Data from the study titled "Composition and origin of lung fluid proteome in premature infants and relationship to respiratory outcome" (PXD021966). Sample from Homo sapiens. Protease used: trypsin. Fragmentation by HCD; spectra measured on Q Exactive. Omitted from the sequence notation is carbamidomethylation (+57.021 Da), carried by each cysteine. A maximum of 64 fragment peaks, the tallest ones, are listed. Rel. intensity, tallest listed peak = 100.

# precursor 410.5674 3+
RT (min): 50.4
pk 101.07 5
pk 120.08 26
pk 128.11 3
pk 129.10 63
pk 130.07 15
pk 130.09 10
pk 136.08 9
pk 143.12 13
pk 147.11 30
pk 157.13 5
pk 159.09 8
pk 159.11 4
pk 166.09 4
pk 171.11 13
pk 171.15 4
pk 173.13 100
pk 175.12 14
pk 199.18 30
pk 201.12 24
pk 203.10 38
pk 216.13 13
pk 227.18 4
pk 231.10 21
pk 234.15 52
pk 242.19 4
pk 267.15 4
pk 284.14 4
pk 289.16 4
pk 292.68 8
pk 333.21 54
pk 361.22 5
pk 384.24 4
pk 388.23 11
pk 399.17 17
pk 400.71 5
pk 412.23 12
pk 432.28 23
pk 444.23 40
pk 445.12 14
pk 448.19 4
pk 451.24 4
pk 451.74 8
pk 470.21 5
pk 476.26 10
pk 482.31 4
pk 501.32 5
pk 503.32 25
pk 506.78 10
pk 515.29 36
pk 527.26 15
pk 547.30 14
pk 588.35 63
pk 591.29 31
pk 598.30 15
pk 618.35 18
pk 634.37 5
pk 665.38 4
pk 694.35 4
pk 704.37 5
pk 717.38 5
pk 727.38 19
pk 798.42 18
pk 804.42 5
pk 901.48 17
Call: SLKPWDAVVSK, 0.99
Modified residues: none | Precursor error: -1.0 ppm | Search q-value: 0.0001 | From protein: Sodium-dependent phosphate transport protein 2B (SLC34A2, O95436) | Precursor neutral mass: 1228.680 Da | Order not fixed by the main ion series: S1-L2
Interpreted peaks: 129.10 (y1-H2O), 130.09 (y1-NH3), 143.12 (AV-CO internal), 147.11 (y1), 159.09 (W immonium), 171.11 (AV internal), 173.13 (a2), 201.12 (b2), 216.13 (y2-H2O), 234.15 (y2), 242.19 (LK internal), 284.14 (PW internal), 333.21 (y3), 399.17 (PWD internal), 432.28 (y4), 451.24 (y8++), 470.21 (PWDA internal), 503.32 (y5), 506.78 (y9-NH3++), 515.29 (y9++), 527.26 (KPWD internal), 618.35 (y6), 727.38 (b6), 798.42 (b7), 804.42 (y7), 901.48 (y8)